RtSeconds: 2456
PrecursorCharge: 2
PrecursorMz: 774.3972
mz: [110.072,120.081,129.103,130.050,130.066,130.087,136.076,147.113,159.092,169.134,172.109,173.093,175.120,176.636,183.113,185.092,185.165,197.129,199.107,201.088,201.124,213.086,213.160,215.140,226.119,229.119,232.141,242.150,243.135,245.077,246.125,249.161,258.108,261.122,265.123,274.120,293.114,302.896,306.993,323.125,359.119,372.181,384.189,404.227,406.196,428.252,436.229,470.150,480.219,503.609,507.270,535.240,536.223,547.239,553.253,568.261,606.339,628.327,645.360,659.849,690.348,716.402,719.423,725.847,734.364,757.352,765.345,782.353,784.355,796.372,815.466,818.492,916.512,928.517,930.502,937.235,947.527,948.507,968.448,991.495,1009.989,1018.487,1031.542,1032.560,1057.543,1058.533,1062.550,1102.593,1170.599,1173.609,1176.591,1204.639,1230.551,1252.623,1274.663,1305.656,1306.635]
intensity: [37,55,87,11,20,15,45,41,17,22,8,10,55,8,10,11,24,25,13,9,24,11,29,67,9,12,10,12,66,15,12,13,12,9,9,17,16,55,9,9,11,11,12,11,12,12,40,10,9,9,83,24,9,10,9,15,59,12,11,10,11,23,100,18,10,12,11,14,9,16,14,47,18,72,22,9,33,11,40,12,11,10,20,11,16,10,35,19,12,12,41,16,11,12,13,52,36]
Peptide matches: {"SWTAADTVAQITQR": "99%"}
Modified residues: none
Error: +3.8 ppm
Share of listed intensity explained: 16%
Species: Homo sapiens
Neutral mass: 1546.780 Da
Order taken from the database: S1-W2, Q10-I11, T12-Q13
Fragment matches: 159.092 [Imm-W], 175.120 [y1], 246.125 [a2], 274.120 [b2], 404.227 [y3], 507.270 [y9-H2O++], 628.327 [y5-NH3], 645.360 [y5], 716.402 [y6], 815.466 [y7], 916.512 [y8], 1031.542 [y9], 1102.593 [y10], 1173.609 [y11], 1274.663 [y12]

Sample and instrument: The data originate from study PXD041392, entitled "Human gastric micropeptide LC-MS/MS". This one is from Homo sapiens. The study seeks to identify noncanonical micropeptides translated from small open reading frames, including those from noncoding RNAs, using a large predicted-ORF reference library and ultrafiltration-enriched tandem mass spectrometry. Samples include normal gastric tissue, gastric cancer tissue and gastric cancer cell lines; detected peptides were further studied by CRISPR screening for roles in cell proliferation. Proteins were digested with trypsin. Spectra were recorded on Orbitrap Fusion Lumos using HCD fragmentation.